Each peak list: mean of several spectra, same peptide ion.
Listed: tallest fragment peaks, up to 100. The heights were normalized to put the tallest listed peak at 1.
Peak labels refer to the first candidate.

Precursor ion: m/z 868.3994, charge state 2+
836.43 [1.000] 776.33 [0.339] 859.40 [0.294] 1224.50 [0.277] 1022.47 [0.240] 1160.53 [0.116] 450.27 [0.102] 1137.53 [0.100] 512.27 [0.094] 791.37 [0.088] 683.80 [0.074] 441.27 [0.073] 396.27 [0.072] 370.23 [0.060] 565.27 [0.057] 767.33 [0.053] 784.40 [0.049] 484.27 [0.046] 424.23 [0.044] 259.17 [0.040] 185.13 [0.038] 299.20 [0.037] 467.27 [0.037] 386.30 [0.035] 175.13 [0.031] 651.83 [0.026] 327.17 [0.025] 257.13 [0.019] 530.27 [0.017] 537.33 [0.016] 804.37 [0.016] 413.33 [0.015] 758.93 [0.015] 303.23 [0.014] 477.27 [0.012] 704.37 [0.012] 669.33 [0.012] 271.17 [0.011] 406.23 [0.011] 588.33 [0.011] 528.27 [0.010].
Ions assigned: {"y1": 175.13, "b2": 185.13, "y2": 303.23, "b4": 370.23, "b5-NH3": 424.23, "b5": 441.27, "y3": 450.27, "a6": 484.27, "b6": 512.27, "y4": 565.27, "y13 2+": 683.80, "y15-H2O 2+": 767.33, "y15 2+": 776.33, "b9-NH3": 784.40, "y6": 791.37, "precursor-H2O 2+": 859.40, "y9": 1022.47, "y10": 1137.53, "y11": 1224.50}
Hits: {"ALGQAASDSSGPEDM(ox)KR": 0.99}
Modifications: oxidation on M15 | Explained intensity: 57% | Residues whose order the peaks leave open: A1-L2, G3-Q4, S9-G11, P12-E13

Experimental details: The sample was taken from Rattus norvegicus. How were the ions fragmented? By CID. Expect fragment mass errors of up to 0.5 m/z.